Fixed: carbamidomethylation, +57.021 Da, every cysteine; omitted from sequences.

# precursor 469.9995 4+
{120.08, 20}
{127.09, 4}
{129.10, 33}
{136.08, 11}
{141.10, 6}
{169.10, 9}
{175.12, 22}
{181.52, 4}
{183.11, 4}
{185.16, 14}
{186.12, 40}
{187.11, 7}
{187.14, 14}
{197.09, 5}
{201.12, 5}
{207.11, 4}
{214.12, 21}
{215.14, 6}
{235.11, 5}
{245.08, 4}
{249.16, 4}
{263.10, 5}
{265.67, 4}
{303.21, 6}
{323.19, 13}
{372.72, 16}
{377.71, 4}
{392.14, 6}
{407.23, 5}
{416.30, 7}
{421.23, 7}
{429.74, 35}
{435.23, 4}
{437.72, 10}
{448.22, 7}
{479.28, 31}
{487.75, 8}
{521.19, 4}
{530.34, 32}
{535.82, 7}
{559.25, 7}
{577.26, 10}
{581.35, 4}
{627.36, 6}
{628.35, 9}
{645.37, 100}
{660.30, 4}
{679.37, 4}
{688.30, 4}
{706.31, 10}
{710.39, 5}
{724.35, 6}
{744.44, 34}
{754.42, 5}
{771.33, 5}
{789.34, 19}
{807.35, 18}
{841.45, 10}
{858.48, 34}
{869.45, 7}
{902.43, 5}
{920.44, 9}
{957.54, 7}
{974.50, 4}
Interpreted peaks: 120.08 = imm. F | 169.10 = b2-NH3 | 175.12 = y1 | 186.12 = b2 | 187.14 = internal-TL-CO | 214.12 = internal-VN | 215.14 = internal-TL | 235.11 = internal-FD-CO | 245.08 = internal-DE | 263.10 = internal-FD | 265.67 = y4++ | 303.21 = y2 | 323.19 = y5++ | 372.72 = y6++ | 392.14 = internal-FDE | 416.30 = y3 | 421.23 = y7-NH3++ | 429.74 = y7++ | 448.22 = b4 | 479.28 = y8++ | 521.19 = internal-FDEE | 530.34 = y4 | 535.82 = y9++ | 559.25 = b5-H2O | 577.26 = b5 | 628.35 = y5-NH3 | 645.37 = y5 | 688.30 = b6-H2O | 706.31 = b6 | 744.44 = y6 | 789.34 = b7-H2O | 807.35 = b7 | 841.45 = y7-NH3 | 858.48 = y7 | 902.43 = b8-H2O | 920.44 = b8 | 957.54 = y8
Matches: {"GKFDEETLVNVN(deam)NIKR": "98%"}
Modified residues: deamidation on N12
Molecular formula: C81H133N23O28
Theoretical neutral mass: 1875.9690 Da
Share of listed intensity explained: 77%
Backbone bonds with an ion: 13 of 15
Source protein: Myelin-associated oligodendrocyte basic protein (KIW84_030383, A0A9D5ATV1)
Stretches of unproven order: G1-K2, F3-D4

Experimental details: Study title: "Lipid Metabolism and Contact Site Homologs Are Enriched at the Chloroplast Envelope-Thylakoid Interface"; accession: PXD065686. Organism(s): Lathyrus oleraceus. The peptides result from digestion with trypsin. Run on Orbitrap Eclipse.